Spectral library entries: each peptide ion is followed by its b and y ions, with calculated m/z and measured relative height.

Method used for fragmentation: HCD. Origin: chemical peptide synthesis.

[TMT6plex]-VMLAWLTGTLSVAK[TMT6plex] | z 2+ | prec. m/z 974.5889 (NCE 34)
329.239 49 b1
376.276 100 y1
447.313 41 y2
460.279 61 b2
546.381 19 y3
573.363 60 b3
633.413 38 y4
644.400 86 b4
746.497 19 y5
830.480 46 b5
847.545 8 y6
904.567 33 y7
943.564 28 b6
1005.614 38 y8
1044.611 10 b7
1118.698 23 y9
1202.681 7 b9
1304.778 9 y10
1375.815 11 y11

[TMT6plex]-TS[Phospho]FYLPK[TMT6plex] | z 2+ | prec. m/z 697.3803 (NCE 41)
331.218 14 b1
376.276 17 y1
473.328 100 y2
498.216 1 b2
586.413 11 y3
749.476 4 y4
808.348 3 b4
896.544 2 y5

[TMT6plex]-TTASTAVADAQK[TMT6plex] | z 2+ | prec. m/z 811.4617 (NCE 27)
331.218 20 b1
376.276 25 y1
432.266 14 b2
503.303 26 b3
504.334 9 y2
575.371 100 y3
590.335 20 b4
690.398 18 y4
691.382 15 b5
761.435 33 y5
762.419 34 b6
860.504 21 y6
861.488 38 b7
931.541 13 y7
932.525 14 b8
1032.589 8 y8
1047.552 66 b9
1118.589 6 b10
1119.621 20 y9
1190.658 7 y10
1246.648 7 b11
1291.706 13 y11

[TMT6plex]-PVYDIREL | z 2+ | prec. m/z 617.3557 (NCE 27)
417.246 3 y3
426.291 2 b2
487.287 7 b6++
530.330 100 y4
551.808 5 b7++
589.355 2 b3
704.382 83 b4
817.466 1 b5